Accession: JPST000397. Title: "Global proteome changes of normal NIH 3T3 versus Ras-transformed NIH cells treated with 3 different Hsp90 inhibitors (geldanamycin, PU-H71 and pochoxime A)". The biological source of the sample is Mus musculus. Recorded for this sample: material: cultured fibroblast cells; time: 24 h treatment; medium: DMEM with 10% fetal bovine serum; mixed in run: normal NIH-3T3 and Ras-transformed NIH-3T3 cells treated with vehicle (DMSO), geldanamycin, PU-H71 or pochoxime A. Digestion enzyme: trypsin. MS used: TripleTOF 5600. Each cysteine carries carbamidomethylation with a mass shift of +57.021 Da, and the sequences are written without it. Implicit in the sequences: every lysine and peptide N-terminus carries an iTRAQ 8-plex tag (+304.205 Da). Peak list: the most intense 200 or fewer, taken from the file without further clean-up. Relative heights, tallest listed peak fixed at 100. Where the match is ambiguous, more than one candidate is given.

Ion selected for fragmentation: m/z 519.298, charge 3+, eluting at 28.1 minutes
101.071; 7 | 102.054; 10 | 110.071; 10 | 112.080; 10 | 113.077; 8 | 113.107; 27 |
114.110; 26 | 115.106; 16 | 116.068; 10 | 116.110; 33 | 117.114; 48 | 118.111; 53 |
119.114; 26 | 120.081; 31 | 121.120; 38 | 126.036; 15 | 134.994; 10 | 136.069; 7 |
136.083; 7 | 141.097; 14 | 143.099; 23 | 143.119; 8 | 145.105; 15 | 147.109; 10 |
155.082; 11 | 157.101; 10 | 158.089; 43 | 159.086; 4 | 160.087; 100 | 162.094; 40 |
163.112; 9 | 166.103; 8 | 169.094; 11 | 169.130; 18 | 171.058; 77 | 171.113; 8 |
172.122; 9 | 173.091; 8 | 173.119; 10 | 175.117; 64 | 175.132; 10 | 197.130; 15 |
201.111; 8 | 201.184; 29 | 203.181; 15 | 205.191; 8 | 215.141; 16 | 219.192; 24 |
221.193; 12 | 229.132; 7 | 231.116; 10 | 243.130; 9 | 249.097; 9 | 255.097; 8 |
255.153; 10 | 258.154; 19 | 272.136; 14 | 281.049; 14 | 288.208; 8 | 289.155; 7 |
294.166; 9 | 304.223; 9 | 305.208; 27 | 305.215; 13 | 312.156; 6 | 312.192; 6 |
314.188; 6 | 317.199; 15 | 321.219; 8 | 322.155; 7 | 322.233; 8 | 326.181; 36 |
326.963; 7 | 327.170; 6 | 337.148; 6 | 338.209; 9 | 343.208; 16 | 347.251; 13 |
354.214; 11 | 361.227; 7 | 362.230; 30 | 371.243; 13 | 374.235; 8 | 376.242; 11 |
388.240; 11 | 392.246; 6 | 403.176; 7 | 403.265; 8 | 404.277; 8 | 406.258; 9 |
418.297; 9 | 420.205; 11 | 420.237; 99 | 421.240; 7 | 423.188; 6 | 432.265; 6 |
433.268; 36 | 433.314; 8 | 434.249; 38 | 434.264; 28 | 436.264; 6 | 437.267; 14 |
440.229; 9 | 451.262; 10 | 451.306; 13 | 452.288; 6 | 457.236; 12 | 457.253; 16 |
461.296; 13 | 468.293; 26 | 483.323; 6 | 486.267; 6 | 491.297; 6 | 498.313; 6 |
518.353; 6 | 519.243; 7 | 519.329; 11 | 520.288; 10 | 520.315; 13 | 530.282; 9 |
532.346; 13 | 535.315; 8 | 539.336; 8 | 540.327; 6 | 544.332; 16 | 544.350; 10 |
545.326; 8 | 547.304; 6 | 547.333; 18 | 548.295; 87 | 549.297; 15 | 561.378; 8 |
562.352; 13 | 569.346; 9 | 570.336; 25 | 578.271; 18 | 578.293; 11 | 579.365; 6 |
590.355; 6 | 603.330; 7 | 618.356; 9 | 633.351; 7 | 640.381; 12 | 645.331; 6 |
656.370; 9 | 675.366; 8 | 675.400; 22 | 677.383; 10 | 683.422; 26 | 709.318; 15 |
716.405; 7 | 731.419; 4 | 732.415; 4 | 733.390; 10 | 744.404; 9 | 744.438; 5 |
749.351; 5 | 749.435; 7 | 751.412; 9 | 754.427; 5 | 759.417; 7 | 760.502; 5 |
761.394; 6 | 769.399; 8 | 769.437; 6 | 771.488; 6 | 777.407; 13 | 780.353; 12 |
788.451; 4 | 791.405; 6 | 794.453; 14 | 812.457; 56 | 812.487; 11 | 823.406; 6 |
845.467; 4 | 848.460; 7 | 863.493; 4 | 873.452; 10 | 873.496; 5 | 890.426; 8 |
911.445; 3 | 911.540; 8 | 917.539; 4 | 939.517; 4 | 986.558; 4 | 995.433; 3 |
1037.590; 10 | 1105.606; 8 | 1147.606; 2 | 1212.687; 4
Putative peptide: DQPVELLNPAR, probability 90%
Modifications: only the fixed ones
Formula: C61[13C]7H114N19[15N]O21
Calculated mass: 1554.8673 Da
Bonds covered: 9 of 10
Source protein: Histone deacetylase 4 (Hdac4, Q6NZM9)
Location: 14-24
Protein's organism: Mus musculus
Measured neutral mass: 1554.872 Da
Stretches of unproven order: P9-A10
Peak assignments:
101.071 immonium Q
102.054 immonium E
113.107 reporter
114.110 reporter
115.106 reporter
116.110 reporter
117.114 reporter
118.111 reporter
119.114 reporter
121.120 reporter
158.089 y1-NH3
175.117 y1
229.132 y4^2+
326.181 y3-NH3
343.208 y3
392.246 a1
420.237 b1
421.240 b1 13C
440.229 y4-NH3
457.253 y4
530.282 b2-H2O
548.295 b2
549.297 b2 13C
570.336 y5
683.422 y6
744.404 b4
794.453 y7-H2O
812.457 y7
845.467 a5
873.452 b5
911.540 y8
986.558 b6